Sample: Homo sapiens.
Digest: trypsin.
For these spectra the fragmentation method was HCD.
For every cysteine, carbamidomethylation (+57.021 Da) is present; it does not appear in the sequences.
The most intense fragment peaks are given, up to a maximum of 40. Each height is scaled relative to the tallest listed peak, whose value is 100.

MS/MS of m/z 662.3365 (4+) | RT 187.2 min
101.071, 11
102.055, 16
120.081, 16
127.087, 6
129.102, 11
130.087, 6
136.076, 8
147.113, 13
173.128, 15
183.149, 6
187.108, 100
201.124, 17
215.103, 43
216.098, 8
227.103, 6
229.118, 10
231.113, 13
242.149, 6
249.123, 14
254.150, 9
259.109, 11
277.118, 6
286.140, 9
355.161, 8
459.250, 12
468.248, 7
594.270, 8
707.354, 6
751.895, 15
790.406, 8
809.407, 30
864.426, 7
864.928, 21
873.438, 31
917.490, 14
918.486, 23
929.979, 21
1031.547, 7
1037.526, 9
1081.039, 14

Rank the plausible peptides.
DVASLSSQLQDTQELLQEETRQK (confidence 99%)

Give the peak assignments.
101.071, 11 [imm(Q)]
102.055, 16 [imm(E)]
120.081, 16 [?]
127.087, 6 [?]
129.102, 11 [y1-H2O]
130.087, 6 [y1-NH3]
136.076, 8 [?]
147.113, 13 [y1]
173.128, 15 [int(SL-CO)]
183.149, 6 [?]
187.108, 100 [a2]
201.124, 17 [int(SL)]
215.103, 43 [b2]
216.098, 8 [int(SQ)]
227.103, 6 [?]
229.118, 10 [?]
231.113, 13 [?]
242.149, 6 [int(QL)]
249.123, 14 [?]
254.150, 9 [?]
259.109, 11 [?]
277.118, 6 [?]
286.140, 9 [b3]
355.161, 8 [b4-H2O]
459.250, 12 [?]
468.248, 7 [b5-H2O]
594.270, 8 [?]
707.354, 6 [?]
751.895, 15 [y12^2]
790.406, 8 [y6]
809.407, 30 [y13^2]
864.426, 7 [y14-H2O^2]
864.928, 21 [y14-NH3^2]
873.438, 31 [y14^2]
917.490, 14 [?]
918.486, 23 [?]
929.979, 21 [y15^2]
1031.547, 7 [y8]
1037.526, 9 [y17^2]
1081.039, 14 [y18^2]

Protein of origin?
Myosin-11 (MYH11, P35749), residues 1309 to 1331.

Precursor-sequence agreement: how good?
The m/z calculates to 662.3359, so the error is +0.9 ppm.

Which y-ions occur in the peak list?
y1, y6, y8, y12, y13, y14, y15, y17 and y18.

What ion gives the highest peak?
The ion at m/z 187.108 is a2, corresponding to the first 2 residues (DV), charge 1+, minus CO.